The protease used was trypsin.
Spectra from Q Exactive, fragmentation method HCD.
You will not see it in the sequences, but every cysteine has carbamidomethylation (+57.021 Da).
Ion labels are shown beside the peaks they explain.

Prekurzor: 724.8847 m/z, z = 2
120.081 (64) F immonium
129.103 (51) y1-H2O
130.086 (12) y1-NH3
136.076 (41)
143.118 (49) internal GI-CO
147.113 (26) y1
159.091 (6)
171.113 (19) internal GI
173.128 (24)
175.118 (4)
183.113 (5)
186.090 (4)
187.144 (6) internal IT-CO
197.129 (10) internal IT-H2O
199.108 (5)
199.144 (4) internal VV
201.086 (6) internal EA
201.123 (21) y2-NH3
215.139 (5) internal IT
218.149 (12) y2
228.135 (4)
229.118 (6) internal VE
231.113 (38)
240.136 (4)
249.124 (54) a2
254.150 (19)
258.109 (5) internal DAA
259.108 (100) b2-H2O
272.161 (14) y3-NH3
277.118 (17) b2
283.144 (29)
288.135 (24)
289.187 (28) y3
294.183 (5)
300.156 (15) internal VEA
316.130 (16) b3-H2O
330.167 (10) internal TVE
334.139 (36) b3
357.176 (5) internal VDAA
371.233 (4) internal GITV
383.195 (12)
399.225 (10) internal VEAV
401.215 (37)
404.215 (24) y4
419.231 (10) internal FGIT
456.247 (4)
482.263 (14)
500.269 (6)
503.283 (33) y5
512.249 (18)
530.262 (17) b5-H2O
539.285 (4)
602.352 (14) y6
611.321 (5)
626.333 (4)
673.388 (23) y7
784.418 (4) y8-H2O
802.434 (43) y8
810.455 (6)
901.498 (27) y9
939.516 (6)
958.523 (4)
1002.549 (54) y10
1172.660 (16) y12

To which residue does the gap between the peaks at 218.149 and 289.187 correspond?
The step is 71.038; alanine (A) has residue mass 71.037 and matches it.

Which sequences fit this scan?
EFGITVEAVVDAAK
Chance of being right: 99%

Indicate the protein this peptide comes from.
Transketolase-1, chloroplastic (TKL-1, Q8RWV0), residues 725 to 738; number of other genes with the same peptide: 1.

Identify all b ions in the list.
b2 and b3.

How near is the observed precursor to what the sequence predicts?
Calc. m/z 724.8852, error -0.7 ppm.

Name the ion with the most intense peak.
Identity of m/z 259.108: b2-H2O - the first 2 residues (EF), charge 1+ after loss of water.